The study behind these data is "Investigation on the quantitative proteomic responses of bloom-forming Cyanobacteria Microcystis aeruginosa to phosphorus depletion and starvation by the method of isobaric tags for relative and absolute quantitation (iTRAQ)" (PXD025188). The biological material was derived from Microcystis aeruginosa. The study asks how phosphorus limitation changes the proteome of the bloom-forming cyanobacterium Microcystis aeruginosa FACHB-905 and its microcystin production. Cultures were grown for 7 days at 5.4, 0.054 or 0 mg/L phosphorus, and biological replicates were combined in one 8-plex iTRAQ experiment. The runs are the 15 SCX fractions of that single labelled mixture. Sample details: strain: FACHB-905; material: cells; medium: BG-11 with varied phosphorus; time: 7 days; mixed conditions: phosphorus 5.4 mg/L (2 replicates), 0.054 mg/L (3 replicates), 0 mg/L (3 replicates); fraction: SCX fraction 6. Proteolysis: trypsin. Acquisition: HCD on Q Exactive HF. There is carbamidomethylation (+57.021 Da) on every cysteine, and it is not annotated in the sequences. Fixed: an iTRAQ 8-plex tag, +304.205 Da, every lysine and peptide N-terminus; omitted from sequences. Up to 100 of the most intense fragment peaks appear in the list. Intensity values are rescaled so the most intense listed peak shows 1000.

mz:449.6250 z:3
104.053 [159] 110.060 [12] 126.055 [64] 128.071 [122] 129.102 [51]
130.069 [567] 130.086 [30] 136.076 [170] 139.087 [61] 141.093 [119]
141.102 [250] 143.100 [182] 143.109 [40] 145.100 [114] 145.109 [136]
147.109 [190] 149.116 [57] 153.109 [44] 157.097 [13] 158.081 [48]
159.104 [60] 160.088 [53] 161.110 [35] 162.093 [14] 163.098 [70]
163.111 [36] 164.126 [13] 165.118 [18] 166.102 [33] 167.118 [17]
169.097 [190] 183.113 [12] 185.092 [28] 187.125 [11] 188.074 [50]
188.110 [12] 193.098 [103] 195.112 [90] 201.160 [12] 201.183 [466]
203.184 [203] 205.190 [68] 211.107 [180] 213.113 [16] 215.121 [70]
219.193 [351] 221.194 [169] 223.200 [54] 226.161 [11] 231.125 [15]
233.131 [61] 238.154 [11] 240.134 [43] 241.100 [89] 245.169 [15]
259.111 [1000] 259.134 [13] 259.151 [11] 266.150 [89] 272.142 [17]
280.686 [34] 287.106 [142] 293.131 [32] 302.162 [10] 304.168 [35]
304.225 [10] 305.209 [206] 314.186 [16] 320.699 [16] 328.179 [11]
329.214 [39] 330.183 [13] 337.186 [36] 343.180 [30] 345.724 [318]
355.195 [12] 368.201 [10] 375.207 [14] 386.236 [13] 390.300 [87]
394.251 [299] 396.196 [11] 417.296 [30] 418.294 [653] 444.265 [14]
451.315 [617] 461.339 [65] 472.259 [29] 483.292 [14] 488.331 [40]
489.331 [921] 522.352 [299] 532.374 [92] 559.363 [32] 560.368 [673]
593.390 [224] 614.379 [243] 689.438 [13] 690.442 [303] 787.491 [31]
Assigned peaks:
mz,ion
226.161,y1^2
240.134,int(AAP)
266.150,int(APP)
305.209,tag ion
337.186,int(AAPP)
345.724,y4^2
390.300,a1
394.251,y5^2
418.294,b1
451.315,y1
461.339,a2
489.331,b2
522.352,y2
532.374,a3
560.368,b3
593.390,y3
690.442,y4
787.491,y5
Ranking:
1) LAAPPAAK 99%
PTMs: only the fixed ones | Elemental formula: C48[13C]14H107N15[15N]2O15 | Monoisotopic mass: 1345.8543 Da | Error: -0.8 ppm | Share of listed intensity explained: 42% | Cleavages seen: 7 of 7 | Precursor neutral mass: 1345.853 Da